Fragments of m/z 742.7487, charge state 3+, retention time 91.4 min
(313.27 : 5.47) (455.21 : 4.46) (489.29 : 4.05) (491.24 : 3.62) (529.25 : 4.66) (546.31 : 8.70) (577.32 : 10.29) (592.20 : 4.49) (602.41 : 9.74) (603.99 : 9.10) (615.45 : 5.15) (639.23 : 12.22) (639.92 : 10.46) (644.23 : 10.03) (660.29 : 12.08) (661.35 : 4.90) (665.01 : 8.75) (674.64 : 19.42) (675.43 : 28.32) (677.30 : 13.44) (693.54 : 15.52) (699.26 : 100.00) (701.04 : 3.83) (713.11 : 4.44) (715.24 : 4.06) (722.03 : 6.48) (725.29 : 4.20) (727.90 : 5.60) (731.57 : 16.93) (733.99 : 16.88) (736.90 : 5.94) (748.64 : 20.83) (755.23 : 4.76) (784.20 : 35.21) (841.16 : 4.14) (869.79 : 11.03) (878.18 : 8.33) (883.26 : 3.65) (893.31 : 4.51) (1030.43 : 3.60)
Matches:
1. (tmt)-TFVPQFQEAAFANGK(tmt)L (prob. 99%)
Elemental formula: C99[13C]8H162N22[15N]2O27
Explained intensity: 39%
Bonds covered: 7 of 15
From protein: BRISC and BRCA1-A complex member 2 (Babam2, Q8K3W0)
Stretches of unproven order: T1-V3, P4-Q5, F6-E8, A9-F11, K15-L16
Ion assignments: y2 489.29, y3-NH3 529.25, y3 546.31, b3 577.32, b8++ 603.99, y10++ or b9++ 639.23, y4 660.29, y4 M+1 661.35, b10++ or b4 674.64, y11++ 713.11, y5 731.57, precursor-H2O+++ 736.90, b11++ 748.64, b12++ 784.20, b13++ 841.16, b14++ 869.79

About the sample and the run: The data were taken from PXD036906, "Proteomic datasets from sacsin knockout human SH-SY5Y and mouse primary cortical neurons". Organism of origin: Mus musculus. Peptides were produced with trypsin as the protease. Fragmented using CID. Low-resolution MS/MS; allow 0.5 m/z on fragment masses.